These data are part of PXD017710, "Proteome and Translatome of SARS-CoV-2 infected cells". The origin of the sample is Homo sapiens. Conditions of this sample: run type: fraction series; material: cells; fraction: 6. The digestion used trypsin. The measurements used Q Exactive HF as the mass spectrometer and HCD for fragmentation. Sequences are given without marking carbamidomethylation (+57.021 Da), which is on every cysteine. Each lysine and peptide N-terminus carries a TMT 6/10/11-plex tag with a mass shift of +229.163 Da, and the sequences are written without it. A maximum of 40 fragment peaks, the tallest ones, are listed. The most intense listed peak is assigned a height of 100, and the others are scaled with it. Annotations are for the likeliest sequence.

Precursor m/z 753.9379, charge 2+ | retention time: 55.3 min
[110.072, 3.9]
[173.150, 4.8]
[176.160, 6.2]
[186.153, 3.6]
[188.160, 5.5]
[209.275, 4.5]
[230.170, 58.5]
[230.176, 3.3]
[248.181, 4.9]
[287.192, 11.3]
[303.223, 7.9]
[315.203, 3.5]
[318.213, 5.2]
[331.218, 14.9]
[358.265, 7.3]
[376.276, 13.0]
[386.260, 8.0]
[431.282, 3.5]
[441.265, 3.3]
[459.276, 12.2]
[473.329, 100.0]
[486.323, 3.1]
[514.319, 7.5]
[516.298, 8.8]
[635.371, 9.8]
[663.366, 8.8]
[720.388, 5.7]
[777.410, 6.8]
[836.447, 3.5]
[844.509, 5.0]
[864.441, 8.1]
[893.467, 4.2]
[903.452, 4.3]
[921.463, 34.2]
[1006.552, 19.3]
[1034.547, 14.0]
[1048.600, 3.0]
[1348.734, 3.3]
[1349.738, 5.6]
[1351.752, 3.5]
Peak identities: 376.276 -> y1 +K, 473.329 -> y2 +P, 844.509 -> y7, 1048.600 -> y9 +GF, 331.218 -> b1 +T, 459.276 -> b2 +Q, 516.298 -> b3 +G, 663.366 -> b4 +F, 720.388 -> b5 +G, 777.410 -> b6 +G, 864.441 -> b7 +S, 921.463 -> b8 +G, 1034.547 -> b9 +I, 358.265 -> y1-H2O, 441.265 -> b2-H2O, 903.452 -> b8-H2O, 303.223 -> a1, 431.282 -> a2, 635.371 -> a4, 836.447 -> a7, 893.467 -> a8, 1006.552 -> a9, 230.170 -> whole tag
Sequence: TQGFGGSGIPK
P(correct): 99%
Lower-ranked matches: none
Chemical formula: C62[13C]8H113N15[15N]2O19; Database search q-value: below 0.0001; Source protein: Kunitz-type protease inhibitor 1 (SPINT1, O43278); Position in protein: 154-164; Organism: Homo sapiens; Neutral mass: 1505.861 Da